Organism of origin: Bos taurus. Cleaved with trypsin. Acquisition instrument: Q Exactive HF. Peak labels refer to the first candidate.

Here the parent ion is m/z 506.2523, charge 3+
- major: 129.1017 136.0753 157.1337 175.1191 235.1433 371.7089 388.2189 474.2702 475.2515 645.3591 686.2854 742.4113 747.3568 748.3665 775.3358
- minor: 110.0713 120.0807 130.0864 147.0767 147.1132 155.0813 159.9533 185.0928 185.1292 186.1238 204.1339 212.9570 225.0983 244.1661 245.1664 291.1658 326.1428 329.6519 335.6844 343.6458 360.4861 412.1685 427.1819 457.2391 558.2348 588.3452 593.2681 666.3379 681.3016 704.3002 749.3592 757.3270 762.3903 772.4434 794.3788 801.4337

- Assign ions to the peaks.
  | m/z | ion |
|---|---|
| 147.1132 | y1 |
| 204.1339 | y2 |
| 291.1658 | y3 |
| 388.2189 | y4 |
| 475.2515 | y5 |
| 645.3591 | y7 |
| 742.4113 | y8 |
| 371.7089 | y8++ |
| 225.0983 | b2 |
| 326.1428 | b3 |
| 704.3002 | b6 |
| 775.3358 | b7 |
| 129.1017 | y1-H2O |
| 130.0864 | y1-NH3 |
| 186.1238 | y2-H2O |
| 457.2391 | y5-H2O |
| 558.2348 | b5-H2O |
| 686.2854 | b6-H2O |
| 343.6458 | b6-H2O++ |
| 757.3270 | b7-H2O |
| 155.0813 | internal PG |
| 185.0928 | internal SP |
| 110.0713 | Imm-H |
| 136.0753 | Imm-Y |

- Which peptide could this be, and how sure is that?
  SHTYSQAPGLSPSGK [99%]

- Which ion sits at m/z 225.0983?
  At m/z 225.0983: b2, corresponding to the first 2 residues (SH), charge 1+.

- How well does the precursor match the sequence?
  The theoretical value, m/z 506.2512, yields a relative error of +2.2 ppm.